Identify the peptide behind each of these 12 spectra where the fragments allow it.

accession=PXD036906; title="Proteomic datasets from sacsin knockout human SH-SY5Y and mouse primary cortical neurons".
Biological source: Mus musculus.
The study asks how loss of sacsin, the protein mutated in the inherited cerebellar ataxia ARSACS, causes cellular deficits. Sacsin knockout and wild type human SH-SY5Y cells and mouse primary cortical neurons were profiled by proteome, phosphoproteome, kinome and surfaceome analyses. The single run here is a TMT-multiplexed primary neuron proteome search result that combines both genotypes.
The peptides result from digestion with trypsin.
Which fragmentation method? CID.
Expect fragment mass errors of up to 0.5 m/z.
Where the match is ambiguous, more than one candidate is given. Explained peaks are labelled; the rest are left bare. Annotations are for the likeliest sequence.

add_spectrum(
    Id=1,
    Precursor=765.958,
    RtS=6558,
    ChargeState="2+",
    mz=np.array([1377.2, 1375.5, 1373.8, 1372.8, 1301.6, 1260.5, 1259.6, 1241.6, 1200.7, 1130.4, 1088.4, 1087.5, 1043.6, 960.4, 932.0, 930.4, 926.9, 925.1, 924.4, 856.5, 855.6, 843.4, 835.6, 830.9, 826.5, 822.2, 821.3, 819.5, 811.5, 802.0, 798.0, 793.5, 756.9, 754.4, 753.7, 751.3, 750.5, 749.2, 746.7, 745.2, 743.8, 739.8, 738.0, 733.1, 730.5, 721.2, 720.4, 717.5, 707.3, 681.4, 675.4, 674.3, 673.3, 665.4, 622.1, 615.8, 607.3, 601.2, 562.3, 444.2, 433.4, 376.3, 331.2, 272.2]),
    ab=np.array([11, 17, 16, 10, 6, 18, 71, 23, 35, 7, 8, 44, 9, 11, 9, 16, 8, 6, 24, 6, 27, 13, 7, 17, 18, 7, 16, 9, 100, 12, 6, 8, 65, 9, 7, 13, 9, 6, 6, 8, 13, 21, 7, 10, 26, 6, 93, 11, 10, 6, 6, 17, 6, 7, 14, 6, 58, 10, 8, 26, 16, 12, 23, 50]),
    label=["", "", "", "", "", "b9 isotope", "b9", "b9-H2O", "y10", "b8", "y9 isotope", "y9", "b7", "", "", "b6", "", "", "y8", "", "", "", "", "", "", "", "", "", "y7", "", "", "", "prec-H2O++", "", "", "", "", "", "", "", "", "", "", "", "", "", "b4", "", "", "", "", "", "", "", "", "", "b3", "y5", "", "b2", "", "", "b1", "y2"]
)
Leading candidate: [TMT6plex]-TLYIPILSEPR (0.99)
PTMs: a TMT 6/10/11-plex tag on the N-terminus | Formula: C69[13C]4H120N15[15N]O19 | Monoisotopic mass: 1529.9020 Da | Bonds covered: 8 of 10 | Protein: LysM and putative peptidoglycan-binding domain-containing protein 1 (Lysmd1, Q9D0E3) | Order not shown by the fragments: P5-I6, P10-R11

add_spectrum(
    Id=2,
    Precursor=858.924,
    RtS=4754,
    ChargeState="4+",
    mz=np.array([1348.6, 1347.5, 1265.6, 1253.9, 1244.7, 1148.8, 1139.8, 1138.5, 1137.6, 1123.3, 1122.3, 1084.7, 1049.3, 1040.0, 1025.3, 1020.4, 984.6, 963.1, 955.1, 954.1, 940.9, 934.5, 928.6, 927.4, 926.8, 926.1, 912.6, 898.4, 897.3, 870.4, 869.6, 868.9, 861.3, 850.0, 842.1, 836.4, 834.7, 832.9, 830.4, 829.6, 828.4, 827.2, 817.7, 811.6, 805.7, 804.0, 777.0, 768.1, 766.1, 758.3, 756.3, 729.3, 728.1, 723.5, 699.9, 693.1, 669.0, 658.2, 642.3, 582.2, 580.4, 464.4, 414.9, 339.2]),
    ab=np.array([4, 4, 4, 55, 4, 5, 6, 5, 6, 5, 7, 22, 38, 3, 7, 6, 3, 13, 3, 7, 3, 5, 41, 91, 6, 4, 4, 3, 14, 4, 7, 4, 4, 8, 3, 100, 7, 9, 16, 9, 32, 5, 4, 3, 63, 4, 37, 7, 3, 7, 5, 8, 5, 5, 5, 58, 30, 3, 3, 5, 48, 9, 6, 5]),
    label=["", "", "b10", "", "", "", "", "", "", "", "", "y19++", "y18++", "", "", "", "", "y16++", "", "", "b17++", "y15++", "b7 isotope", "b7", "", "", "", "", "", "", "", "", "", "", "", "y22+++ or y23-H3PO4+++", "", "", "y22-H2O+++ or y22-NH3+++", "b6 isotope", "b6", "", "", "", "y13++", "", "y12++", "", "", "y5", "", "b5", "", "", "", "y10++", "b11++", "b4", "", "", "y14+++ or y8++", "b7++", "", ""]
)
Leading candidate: [TMT6plex]-QENGAVVPLQAGDGEEGPAPQPHS[Phospho]PPSTK[TMT6plex] (0.80) or [TMT6plex]-QENGAVVPLQAGDGEEGPAPQPHSPPS[Phospho]TK[TMT6plex] (0.10) or [TMT6plex]-QENGAVVPLQAGDGEEGPAPQPHSPPST[Phospho]K[TMT6plex] (0.05)
The site of the modification is ambiguous.
Protein: Proline-rich transmembrane protein 2 (Prrt2, E9PUL5)

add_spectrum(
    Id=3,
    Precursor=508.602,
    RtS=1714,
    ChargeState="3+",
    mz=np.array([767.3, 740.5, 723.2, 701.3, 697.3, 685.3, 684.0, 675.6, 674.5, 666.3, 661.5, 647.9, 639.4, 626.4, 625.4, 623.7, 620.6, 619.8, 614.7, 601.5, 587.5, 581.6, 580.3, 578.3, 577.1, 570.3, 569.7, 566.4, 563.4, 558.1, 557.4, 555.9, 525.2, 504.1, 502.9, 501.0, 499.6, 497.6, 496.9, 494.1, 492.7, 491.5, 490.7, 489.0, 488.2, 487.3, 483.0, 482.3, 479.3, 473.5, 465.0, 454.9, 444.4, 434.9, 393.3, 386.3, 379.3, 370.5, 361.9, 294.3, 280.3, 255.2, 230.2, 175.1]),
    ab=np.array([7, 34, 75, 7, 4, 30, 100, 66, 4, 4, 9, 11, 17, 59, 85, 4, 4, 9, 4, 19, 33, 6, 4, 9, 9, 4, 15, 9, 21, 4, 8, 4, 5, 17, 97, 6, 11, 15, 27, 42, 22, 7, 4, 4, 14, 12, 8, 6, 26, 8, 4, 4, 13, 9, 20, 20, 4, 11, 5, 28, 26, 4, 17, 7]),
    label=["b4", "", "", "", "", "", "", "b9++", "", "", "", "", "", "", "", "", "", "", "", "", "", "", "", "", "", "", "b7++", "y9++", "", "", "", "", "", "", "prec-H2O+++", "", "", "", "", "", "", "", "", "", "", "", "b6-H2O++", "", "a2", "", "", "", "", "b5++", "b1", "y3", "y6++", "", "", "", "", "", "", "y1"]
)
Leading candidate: [TMT6plex]-YNPYTNRPNR (0.85)
PTMs: a TMT 6/10/11-plex tag on the N-terminus | Formula: C64[13C]4H103N20[15N]O19 | Monoisotopic mass: 1522.7844 Da | Bonds covered: 5 of 9 | Protein: Nuclear RNA export factor 1 (Nxf1, Q99JX7) | Order not shown by the fragments: N2-Y4, N6-R7, P8-N9

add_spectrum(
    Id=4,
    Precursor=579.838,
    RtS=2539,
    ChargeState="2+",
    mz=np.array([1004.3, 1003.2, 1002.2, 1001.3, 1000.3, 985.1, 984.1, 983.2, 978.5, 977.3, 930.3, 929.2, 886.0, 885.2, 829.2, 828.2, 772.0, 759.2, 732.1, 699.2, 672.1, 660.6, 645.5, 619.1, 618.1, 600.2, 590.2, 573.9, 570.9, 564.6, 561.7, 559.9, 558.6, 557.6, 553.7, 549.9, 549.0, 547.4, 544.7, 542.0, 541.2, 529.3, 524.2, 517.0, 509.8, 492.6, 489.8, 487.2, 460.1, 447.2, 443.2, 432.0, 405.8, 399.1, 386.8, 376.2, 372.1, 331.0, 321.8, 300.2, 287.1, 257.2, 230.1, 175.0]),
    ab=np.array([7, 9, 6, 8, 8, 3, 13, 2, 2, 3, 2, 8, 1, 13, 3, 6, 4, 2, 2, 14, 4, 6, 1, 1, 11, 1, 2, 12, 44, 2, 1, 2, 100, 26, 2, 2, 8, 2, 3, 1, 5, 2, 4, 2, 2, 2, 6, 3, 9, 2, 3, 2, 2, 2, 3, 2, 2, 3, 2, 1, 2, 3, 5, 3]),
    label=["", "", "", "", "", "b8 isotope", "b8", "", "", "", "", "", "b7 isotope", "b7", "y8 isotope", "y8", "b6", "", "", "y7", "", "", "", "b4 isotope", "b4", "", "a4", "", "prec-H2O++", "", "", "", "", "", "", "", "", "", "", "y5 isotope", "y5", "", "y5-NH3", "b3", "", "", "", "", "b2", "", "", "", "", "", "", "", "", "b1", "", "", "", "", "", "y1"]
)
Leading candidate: [TMT6plex]-TEGTPGLVR (0.98)
PTMs: a TMT 6/10/11-plex tag on the N-terminus | Formula: C47[13C]4H88N13[15N]O16 | Monoisotopic mass: 1157.6607 Da | Bonds covered: 7 of 8 | Protein: E3 ubiquitin-protein ligase HECW2 (Hecw2, Q6I6G8) | Order not shown by the fragments: P5-G6

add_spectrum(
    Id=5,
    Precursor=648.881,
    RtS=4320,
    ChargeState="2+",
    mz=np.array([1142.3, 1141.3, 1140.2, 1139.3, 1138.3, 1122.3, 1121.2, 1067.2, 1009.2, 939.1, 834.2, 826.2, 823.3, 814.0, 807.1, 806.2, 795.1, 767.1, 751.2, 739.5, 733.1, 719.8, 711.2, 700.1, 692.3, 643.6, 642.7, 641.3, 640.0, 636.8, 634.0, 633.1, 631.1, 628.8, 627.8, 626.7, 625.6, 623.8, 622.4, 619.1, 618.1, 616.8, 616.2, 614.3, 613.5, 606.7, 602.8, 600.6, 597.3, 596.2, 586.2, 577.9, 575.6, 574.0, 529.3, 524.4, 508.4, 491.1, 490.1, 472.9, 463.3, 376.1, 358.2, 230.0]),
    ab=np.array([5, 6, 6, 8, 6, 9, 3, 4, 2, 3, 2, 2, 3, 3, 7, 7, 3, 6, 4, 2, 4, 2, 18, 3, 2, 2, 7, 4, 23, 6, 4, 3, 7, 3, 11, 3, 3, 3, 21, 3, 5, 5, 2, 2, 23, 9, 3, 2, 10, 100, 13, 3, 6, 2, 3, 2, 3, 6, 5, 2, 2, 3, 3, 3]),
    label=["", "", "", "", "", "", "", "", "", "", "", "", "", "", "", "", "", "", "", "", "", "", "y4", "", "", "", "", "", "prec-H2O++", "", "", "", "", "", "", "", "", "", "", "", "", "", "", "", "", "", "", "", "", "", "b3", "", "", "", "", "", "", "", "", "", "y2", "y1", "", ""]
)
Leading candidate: [TMT6plex]-QLDFTSK[TMT6plex] (0.90)
PTMs: a TMT 6/10/11-plex tag on the N-terminus and a TMT 6/10/11-plex tag on K7 | Formula: C53[13C]8H99N11[15N]2O17 | Monoisotopic mass: 1295.7491 Da | Bonds covered: 3 of 6 | Protein: cAMP-dependent protein kinase catalytic subunit PRKX (Prkx, Q922R0) | Order not shown by the fragments: Q1-D3, F4-T5

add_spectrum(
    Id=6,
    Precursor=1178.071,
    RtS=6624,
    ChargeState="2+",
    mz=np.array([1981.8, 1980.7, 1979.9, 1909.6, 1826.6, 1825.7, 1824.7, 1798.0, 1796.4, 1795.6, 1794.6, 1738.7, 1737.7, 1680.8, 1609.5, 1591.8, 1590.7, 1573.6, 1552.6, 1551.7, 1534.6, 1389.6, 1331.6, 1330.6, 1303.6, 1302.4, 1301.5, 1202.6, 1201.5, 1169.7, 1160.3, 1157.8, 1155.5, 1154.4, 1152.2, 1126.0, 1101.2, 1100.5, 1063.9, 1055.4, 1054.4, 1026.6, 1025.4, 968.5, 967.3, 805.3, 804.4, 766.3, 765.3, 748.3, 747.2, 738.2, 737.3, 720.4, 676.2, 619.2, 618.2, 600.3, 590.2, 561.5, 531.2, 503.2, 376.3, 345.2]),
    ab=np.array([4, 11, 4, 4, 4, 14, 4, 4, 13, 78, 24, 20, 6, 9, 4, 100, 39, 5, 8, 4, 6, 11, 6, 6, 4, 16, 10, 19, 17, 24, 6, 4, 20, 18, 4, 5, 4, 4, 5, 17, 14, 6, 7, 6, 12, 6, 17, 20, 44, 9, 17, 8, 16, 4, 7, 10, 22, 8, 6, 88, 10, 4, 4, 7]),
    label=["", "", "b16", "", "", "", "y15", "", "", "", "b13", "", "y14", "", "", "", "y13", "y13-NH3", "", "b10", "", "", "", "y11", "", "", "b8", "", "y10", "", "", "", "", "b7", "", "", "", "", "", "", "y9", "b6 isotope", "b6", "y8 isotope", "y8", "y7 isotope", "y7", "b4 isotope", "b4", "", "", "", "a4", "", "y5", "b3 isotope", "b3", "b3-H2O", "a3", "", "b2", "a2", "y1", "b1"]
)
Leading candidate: [TMT6plex]-DWSFPYEFSYGADGGAK[TMT6plex] (0.99)
PTMs: a TMT 6/10/11-plex tag on the N-terminus and a TMT 6/10/11-plex tag on K17 | Formula: C105[13C]8H153N21[15N]2O32 | Monoisotopic mass: 2354.1261 Da | Bonds covered: 12 of 16 | Protein: Atlastin-1 (Atl1, Q8BH66) | Order not shown by the fragments: P5-Y6, G11-A12, G14-A16

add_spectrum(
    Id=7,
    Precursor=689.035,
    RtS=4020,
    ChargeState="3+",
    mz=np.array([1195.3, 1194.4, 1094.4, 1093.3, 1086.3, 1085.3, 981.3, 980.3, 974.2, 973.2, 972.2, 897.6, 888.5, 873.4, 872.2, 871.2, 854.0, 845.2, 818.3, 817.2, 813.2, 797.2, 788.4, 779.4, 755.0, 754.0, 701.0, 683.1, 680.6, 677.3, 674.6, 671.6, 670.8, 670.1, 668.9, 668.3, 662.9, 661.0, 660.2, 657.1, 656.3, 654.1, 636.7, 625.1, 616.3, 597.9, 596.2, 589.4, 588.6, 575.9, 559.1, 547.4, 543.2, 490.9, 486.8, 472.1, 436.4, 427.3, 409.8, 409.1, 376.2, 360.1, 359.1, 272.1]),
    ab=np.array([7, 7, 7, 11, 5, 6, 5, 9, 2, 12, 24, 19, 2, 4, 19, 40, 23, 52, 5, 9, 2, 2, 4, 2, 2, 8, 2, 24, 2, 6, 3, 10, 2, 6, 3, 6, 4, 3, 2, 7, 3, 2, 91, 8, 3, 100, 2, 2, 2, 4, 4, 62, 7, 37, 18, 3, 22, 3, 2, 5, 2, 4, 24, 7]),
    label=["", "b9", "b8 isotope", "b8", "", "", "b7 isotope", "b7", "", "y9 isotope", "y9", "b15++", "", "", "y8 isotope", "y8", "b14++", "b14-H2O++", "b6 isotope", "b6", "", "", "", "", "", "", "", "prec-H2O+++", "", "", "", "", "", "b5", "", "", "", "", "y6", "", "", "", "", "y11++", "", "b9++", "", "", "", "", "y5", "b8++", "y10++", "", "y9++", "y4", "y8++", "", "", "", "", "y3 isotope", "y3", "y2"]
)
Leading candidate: [TMT6plex]-GPASQFYITPNTSLSPR (0.99)
PTMs: a TMT 6/10/11-plex tag on the N-terminus | Formula: C90[13C]4H146N23[15N]O28 | Monoisotopic mass: 2064.0843 Da | Bonds covered: 10 of 16 | Protein: YLP motif-containing protein 1 (Ylpm1, D3YWX2) | Order not shown by the fragments: G1-Q5, P10-N11, P16-R17

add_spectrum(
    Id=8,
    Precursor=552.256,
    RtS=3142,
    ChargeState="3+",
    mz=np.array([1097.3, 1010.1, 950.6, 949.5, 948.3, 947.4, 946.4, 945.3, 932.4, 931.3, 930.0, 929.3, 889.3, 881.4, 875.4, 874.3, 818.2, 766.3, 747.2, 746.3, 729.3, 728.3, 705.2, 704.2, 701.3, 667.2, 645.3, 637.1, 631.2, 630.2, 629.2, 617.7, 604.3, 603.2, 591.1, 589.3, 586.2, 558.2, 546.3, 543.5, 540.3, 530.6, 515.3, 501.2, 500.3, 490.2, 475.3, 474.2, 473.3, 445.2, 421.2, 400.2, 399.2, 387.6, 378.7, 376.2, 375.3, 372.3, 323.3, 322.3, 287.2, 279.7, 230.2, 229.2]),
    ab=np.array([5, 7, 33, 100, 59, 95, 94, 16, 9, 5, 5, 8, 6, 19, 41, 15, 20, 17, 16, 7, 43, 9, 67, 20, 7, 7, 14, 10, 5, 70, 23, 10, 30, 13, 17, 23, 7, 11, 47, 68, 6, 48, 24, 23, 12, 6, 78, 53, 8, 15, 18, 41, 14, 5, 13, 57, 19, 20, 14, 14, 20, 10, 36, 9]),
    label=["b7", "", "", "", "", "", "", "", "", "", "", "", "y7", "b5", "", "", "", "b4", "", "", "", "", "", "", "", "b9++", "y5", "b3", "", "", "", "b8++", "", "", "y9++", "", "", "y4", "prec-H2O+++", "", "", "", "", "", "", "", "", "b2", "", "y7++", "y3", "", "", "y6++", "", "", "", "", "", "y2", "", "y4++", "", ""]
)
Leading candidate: [TMT6plex]-EDYEDESHVFR (0.99)
PTMs: a TMT 6/10/11-plex tag on the N-terminus | Formula: C69[13C]4H104N17[15N]O26 | Monoisotopic mass: 1653.7474 Da | Bonds covered: 8 of 10 | Protein: Intracellular hyaluronan-binding protein 4 (Habp4, Q9JKS5) | Order not shown by the fragments: E1-D2, F10-R11

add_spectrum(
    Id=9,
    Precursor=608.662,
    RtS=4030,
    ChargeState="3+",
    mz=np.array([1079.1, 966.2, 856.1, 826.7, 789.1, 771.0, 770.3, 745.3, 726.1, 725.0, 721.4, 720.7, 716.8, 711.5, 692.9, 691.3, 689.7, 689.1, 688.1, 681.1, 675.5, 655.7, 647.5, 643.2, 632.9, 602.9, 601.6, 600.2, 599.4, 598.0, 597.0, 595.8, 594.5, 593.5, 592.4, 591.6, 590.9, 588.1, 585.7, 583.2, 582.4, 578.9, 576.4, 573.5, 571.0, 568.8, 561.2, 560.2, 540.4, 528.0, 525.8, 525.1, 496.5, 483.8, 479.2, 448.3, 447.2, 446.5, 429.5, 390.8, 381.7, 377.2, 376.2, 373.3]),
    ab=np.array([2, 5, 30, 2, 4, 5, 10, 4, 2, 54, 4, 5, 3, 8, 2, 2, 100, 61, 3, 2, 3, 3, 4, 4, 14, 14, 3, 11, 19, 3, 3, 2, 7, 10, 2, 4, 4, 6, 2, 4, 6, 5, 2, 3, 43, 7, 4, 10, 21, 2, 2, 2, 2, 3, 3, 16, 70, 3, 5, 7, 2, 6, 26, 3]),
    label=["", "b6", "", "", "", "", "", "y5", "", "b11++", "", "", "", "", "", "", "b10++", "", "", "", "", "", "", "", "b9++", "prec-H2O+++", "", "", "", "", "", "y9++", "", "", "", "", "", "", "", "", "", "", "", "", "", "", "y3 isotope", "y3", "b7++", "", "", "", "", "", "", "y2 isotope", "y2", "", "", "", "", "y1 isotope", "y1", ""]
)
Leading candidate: [TMT6plex]-EDC[Carbamidomethyl]NFALGQLAK[TMT6plex] (0.99)
PTMs: a TMT 6/10/11-plex tag on the N-terminus, carbamidomethylation on C3 and a TMT 6/10/11-plex tag on K12 | Formula: C74[13C]8H132N18[15N]2O24S | Monoisotopic mass: 1822.9653 Da | Bonds covered: 6 of 11 | Protein: DIS3-like exonuclease 2 (Dis3l2, Q8CI75) | Order not shown by the fragments: E1-C3, N4-A6, G8-Q9

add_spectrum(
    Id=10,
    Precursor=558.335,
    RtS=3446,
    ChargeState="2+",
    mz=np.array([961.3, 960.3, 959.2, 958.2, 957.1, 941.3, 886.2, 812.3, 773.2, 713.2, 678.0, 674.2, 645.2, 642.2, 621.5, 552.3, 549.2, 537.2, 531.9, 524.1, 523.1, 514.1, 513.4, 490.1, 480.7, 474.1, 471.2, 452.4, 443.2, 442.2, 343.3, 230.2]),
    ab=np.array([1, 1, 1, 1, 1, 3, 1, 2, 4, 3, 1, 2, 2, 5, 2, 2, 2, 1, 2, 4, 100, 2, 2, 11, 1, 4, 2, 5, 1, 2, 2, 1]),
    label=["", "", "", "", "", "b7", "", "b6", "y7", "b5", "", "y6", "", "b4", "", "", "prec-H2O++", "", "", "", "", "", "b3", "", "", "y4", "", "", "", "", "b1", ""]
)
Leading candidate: [TMT6plex]-LVAEAVER (0.90)
PTMs: a TMT 6/10/11-plex tag on the N-terminus | Formula: C46[13C]4H87N12[15N]O15 | Monoisotopic mass: 1114.6549 Da | Bonds covered: 7 of 7 | Protein: Kelch-like protein 11 (Klhl11, Q8CE33) | Order not shown by the fragments: none

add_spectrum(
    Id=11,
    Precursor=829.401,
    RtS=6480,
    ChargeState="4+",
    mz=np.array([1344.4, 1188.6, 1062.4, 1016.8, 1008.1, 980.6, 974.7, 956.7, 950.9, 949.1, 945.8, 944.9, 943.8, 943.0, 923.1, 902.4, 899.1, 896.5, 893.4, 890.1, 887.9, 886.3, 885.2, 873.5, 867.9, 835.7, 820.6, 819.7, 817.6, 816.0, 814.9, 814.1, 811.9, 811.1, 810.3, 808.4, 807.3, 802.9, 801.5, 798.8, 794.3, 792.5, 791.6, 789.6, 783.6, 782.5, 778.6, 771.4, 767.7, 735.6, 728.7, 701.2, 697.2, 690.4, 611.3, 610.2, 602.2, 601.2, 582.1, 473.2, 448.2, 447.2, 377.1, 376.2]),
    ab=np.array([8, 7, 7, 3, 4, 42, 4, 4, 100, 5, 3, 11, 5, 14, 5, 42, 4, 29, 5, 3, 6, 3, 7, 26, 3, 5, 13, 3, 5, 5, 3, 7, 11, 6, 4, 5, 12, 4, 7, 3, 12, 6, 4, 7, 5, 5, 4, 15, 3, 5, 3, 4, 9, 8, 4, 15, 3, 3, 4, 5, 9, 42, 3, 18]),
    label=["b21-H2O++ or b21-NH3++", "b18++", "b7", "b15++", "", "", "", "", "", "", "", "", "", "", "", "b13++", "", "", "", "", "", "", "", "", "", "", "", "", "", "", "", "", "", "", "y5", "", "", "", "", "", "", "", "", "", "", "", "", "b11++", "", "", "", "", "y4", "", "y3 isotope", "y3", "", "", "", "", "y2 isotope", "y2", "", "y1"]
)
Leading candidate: [TMT6plex]-FDENDVITC[Carbamidomethyl]FANFETDEVELSYAK[TMT6plex] (0.90)
PTMs: a TMT 6/10/11-plex tag on the N-terminus, carbamidomethylation on C9 and a TMT 6/10/11-plex tag on K24 | Formula: C142[13C]8H222N30[15N]2O50S | Monoisotopic mass: 3313.5742 Da | Bonds covered: 10 of 23 | Protein: Heterogeneous nuclear ribonucleoprotein U (Hnrnpu, Q8VEK3) | Order not shown by the fragments: F1-I7, T8-A11, N12-F13, E14-T15, D16-V18

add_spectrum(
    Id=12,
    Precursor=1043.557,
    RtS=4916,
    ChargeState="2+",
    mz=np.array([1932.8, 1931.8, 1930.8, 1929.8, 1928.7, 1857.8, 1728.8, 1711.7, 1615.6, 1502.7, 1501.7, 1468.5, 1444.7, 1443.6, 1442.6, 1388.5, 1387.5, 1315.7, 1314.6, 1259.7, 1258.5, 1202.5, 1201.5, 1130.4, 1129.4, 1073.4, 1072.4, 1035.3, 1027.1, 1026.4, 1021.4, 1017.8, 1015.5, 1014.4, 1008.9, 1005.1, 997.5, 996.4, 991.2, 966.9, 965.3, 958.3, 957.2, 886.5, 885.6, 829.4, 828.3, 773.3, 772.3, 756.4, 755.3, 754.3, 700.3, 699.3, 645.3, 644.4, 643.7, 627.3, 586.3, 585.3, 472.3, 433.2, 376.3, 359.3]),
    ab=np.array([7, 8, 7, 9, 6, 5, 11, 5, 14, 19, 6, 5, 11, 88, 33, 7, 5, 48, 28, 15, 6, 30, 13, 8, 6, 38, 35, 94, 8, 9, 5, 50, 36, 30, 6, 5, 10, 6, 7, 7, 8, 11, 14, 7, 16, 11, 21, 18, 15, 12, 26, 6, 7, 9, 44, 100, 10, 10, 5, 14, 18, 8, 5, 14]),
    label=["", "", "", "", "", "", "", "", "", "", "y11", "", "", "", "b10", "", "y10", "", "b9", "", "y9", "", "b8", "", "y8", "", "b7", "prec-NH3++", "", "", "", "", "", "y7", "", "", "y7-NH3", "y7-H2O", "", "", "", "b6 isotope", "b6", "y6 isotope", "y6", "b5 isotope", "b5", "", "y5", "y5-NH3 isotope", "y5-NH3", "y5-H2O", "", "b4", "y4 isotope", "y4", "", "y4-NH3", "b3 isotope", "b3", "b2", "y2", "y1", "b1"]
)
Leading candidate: [TMT6plex]-EILNEEDEIQPNGK[TMT6plex] (0.99)
PTMs: a TMT 6/10/11-plex tag on the N-terminus and a TMT 6/10/11-plex tag on K14 | Formula: C84[13C]8H150N20[15N]2O32 | Monoisotopic mass: 2085.0996 Da | Bonds covered: 12 of 13 | Protein: Fatty acid CoA ligase Acsl3 (Acsl3, Q9CZW4) | Order not shown by the fragments: P11-N12